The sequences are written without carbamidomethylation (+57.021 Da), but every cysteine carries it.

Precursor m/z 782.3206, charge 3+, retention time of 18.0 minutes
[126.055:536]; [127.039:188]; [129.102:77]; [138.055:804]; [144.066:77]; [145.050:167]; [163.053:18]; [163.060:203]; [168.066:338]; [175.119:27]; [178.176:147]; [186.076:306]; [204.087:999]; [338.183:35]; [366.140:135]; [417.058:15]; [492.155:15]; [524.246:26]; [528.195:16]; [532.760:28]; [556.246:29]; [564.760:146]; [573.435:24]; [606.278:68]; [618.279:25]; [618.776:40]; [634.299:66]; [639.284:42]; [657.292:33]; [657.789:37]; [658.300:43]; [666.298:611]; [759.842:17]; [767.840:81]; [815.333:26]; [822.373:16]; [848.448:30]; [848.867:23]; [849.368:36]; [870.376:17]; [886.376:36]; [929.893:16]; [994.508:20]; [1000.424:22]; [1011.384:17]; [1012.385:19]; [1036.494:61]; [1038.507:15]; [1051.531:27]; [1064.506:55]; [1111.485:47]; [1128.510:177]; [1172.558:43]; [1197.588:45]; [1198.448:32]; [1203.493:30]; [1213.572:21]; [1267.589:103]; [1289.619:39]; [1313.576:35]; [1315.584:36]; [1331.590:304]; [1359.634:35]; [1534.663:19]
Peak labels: HexNAc oxonium (204.087); HexNAc fragment oxonium (138.055); Y1++ (666.298); HexNAc-2H2O oxonium (168.066); HexNAc-H2O oxonium (186.076); Y1 (1331.590); Y0 (1128.510); Y0++ (564.760); HexHexNAc oxonium (366.140); Y2++ (767.840); HexNAc fragment oxonium (144.066); Y3++ isotope (849.368); y7 (886.376); y2 (338.183); y1 (175.119); y6 (815.333); Y3++ (848.867); y8 (1000.424); Y2 (1534.663); y7-CH4SO (822.373); Hex2HexNAc oxonium (528.195); Y4++ (929.893)
Plausible peptides:
#1 KN[Glycan:HexNAc2Hex5]ASNM[Oxidation]EYR	very likely
Calculated monoisotopic mass: 2343.9258 Da | Bonds covered: 5 of 8 | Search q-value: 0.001

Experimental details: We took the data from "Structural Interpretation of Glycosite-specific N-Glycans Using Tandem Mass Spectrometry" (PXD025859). Experimental condition: organism: Mus musculus; material: brain; treatment: untreated; extract: MAX glycopeptide enrichment. Digested with trypsin. Acquisition details: instrument Orbitrap Fusion Lumos, fragmentation HCD.